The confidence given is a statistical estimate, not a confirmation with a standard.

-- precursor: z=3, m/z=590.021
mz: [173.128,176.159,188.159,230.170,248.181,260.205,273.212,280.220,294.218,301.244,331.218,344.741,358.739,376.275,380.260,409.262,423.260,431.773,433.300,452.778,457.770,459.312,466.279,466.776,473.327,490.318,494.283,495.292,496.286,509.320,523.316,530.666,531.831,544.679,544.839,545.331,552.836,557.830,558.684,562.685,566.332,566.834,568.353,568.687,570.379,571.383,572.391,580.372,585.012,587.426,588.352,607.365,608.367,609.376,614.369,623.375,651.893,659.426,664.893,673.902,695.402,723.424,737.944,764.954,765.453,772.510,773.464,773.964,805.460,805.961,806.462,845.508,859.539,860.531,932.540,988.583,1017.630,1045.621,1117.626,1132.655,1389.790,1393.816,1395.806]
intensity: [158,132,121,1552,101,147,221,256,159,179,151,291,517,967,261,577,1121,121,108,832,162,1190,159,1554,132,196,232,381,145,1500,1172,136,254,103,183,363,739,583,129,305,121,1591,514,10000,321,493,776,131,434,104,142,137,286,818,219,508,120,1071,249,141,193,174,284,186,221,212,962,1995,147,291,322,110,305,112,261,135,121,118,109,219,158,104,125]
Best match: [TMT6plex]-K[TMT6plex]EESISLM[Oxidation]K[TMT6plex] (0.99)
Calculated mass: 1767.0421 Da | Share of listed intensity explained: 57% | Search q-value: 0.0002 | Residues the ladder does not order: none
Assignments: y(1) 376.275, y(2) 523.316, y(4) 723.424, b(1) 587.426, b(1) 2+ 294.218, b(2) 2+ 358.739, b(3) 845.508, b(3) 2+ 423.260, b(4) 932.540, b(4) 2+ 466.776, b(5) 1045.621, b(6) 1132.655, b(6) 2+ 566.834, b(7) 2+ 623.375, y(2)-CH4SO 459.312, y(4)-CH4SO 659.426, y(5)-CH4SO 772.510, y(6)-CH4SO 859.539, y(7)-CH4SO 988.583, y(8)-CH4SO 1117.626, b(4)-H2O 2+ 457.770, b(6)-H2O 2+ 557.830, b(7)-H2O 2+ 614.369, a(5) 1017.630, parent-CH4SO 3+ 568.687, intact tag 230.170

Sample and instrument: The study covers Homo sapiens and Mus musculus. The study identifies ubiquitination substrates of the E3 ligase TRIM2 with ubiquitin-specific proximity labelling and TMT proteomics in transfected HEK293-T cells, maps TMEM106B ubiquitination sites and interactors, and profiles the full proteome of wild type versus TRIM2/TRIM3 double knockout mouse stem cell-derived neurons. The sample: method: TMT isobaric labelling, high pH reversed-phase fractionation, nanoLC-MS/MS DDA; fraction: fraction 3. The proteins underwent trypsin digestion. The data were collected using HCD fragmentation.